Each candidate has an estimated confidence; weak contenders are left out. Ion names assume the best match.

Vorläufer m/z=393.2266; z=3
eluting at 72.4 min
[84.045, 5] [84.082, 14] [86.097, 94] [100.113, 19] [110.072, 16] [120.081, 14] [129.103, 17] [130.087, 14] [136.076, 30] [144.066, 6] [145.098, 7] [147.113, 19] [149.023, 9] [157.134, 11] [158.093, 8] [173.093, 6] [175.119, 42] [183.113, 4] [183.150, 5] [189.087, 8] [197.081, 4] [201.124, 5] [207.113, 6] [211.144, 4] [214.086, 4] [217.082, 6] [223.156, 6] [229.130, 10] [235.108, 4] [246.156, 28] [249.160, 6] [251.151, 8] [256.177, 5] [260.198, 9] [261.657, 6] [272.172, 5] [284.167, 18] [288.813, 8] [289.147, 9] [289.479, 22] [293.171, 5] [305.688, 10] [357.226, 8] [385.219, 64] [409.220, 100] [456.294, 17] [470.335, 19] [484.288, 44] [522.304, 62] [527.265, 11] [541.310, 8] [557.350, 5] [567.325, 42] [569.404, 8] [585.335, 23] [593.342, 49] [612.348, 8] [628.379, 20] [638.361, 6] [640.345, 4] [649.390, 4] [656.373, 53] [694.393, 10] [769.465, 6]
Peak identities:
- imm(E-H2O), 84.05
- imm(L/I), 86.10
- imm(Y), 136.08
- internal TA-CO, 145.10
- y1-NH3, 158.09
- internal TA, 173.09
- y1, 175.12
- internal VT-H2O, 183.11
- internal VT, 201.12
- internal YA-CO, 207.11
- y2-NH3, 229.13
- internal YA, 235.11
- y2, 246.16
- b2, 256.18
- y4++, 261.66
- b5-H2O++, 284.17
- b5++, 293.17
- a3, 357.23
- b3, 385.22
- y3, 409.22
- a4, 456.29
- b4, 484.29
- y4, 522.30
- b5-H2O, 567.33
- b5, 585.34
- y5, 593.34
- a6, 628.38
- b6-H2O, 638.36
- b6, 656.37
- y6, 694.39
ID: RVEVTALYAR, 99%
Modifications: none; Precursor error: -3.0 ppm; Explained intensity: 70%; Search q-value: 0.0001; From protein: Low-affinity Fe(2+) transport protein (FET4, P40988); Location: 523-532; Protein's organism: Saccharomyces cerevisiae; Stretches of unproven order: R1-V2

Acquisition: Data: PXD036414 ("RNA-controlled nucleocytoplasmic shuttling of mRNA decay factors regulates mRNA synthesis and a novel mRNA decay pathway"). Derived from Saccharomyces cerevisiae. The study asks how nucleocytoplasmic shuttling of the yeast mRNA decay factor Xrn1, imported by the karyopherin Kap120 through two nuclear localization sequences, controls mRNA synthesis and decay. Proteomics runs profile the interactome of FLAG-tagged Xrn1 purified from yeast. FLAG-tagged Xrn1 interactome affinity purified from yeast, separated by SDS-PAGE, in-gel trypsin digestion, LC-MS/MS on Q Exactive. Sample details: treatment: anti-FLAG pull-down (bait Xrn1-FLAG); extract: SDS-PAGE in-gel tryptic digest. The digest was prepared with trypsin. Instrument and fragmentation method: Q Exactive, HCD.